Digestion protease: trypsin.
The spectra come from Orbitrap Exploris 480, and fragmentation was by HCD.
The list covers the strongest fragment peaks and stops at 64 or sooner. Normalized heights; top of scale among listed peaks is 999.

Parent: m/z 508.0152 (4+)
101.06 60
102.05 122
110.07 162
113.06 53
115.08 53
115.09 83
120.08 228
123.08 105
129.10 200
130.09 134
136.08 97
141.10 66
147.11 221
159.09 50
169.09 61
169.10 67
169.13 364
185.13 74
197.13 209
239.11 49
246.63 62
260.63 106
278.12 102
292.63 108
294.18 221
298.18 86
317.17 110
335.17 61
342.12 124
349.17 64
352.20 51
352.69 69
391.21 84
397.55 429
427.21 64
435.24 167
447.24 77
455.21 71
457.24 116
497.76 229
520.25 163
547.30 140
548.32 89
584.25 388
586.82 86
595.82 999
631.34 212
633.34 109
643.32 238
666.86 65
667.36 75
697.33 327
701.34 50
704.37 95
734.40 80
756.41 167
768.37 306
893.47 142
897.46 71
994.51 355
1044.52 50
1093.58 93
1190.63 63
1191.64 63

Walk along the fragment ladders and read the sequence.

From precursor m/z 508.0152 and charge 4+, the neutral mass comes to 2028.032 Da.

y-ion ladder, read starting at the C-terminus, from H2O plus a proton (19.018):
y1 147.11: +128.09 = K
y2 294.18: +147.07 = F
y3 457.24: +163.06 = Y
y4 643.32: +186.08 = W
y5 756.41: +113.09 = L/I
y6 893.47: +137.06 = H
y7 994.51: +101.04 = T
y8 1093.58: +99.07 = V
y9 1190.63: +97.05 = P
From the last y ion up to MH+: 838.41 = residues not identified by this step

With a proton (1.007) as the starting point, the b ladder from the N-terminus reads:
b 342.12: +341.11 = residues not identified by this step
b 455.21: +113.09 = L/I
b 584.25: +129.04 = E
b 697.33: +113.08 = L/I
b 768.37: +71.04 = A

Between the cleavages of b 768.37 and y 1190.63, by the precursor mass: 71.05 = A

Result: [gap 341.11]LELAAPVTHLWYFK, incomplete where a mass is shown. L = Leu or Ile.

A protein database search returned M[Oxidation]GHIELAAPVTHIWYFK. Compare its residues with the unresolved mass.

M[Oxidation]GH weighs 341.116, for the gap of 341.11.
Peptide mass: 2028.029 Da (calculated).

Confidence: secure, 99%
Assignments: 595.82 is y9++ | 397.55 is y9+++ | 584.25 is b5 | 169.13 is PV-CO internal | 994.51 is y7 | 697.33 is b6 | 768.37 is b7 | 643.32 is y4 | 497.76 is y7++ | 120.08 is immonium F | 147.11 is y1 | 294.18 is y2 | 631.34 is y10++ | 197.13 is PV internal | 129.10 is y1-H2O | 756.41 is y5 | 435.24 is PVTH internal | 520.25 is b5-CH4SO | 110.07 is immonium H | 893.47 is y6 | 547.30 is y8++ | 130.09 is y1-NH3 | 342.12 is b3 | 102.05 is immonium E | 457.24 is y3 | 633.34 is b6-CH4SO | 292.63 is b5++ | 278.12 is b3-CH4SO | 136.08 is immonium Y | 704.37 is b7-CH4SO | 1093.58 is y8 | 548.32 is PVTHI internal | 586.82 is y9-H2O++ | 298.18 is PVT internal | 391.21 is b4-CH4SO | 734.40 is PVTHIW internal | 447.24 is y6++ | 667.36 is y11++ isotope | 185.13 is LA internal | 455.21 is b4 | 169.10 is AP internal | 141.10 is AP-CO internal | 666.86 is y11++ | 349.17 is b6++ | 427.21 is a4 | 1191.64 is y9 isotope | 1190.63 is y9 | 352.20 is THI internal | 159.09 is immonium W | 239.11 is TH internal